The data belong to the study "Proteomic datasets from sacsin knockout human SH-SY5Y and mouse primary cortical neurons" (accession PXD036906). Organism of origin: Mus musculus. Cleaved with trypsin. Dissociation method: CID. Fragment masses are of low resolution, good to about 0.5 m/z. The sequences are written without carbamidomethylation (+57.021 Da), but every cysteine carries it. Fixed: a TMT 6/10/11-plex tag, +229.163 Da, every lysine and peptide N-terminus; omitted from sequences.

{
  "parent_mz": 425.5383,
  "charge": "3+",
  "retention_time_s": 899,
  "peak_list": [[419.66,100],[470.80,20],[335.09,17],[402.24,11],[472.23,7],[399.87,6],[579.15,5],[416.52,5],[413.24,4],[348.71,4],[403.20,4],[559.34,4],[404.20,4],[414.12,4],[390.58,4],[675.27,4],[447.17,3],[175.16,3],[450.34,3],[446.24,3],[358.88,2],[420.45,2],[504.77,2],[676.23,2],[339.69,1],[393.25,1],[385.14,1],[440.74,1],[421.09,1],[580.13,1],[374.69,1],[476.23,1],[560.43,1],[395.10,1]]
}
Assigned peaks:
419.66,prec-H2O^3
470.80,b6^2
335.09,y2
402.24,y6^2
472.23,b2
579.15,y4
413.24,b5^2
348.71,b4^2
559.34,b3
175.16,y1
450.34,y3
358.88,y5^2
580.13,y4 13C
560.43,b3 13C
Peptide call: IESHEDCR, 0.99
Calculated mass: 1273.5924 Da; Precursor mass error: +0.5 ppm; Matched intensity: 79%; Bonds covered: 6 of 7; Protein match: Rho guanine nucleotide exchange factor 26 (Arhgef26, D3YYY8); Location: 558-565; Species: Mus musculus; Stretches of unproven order: I1-E2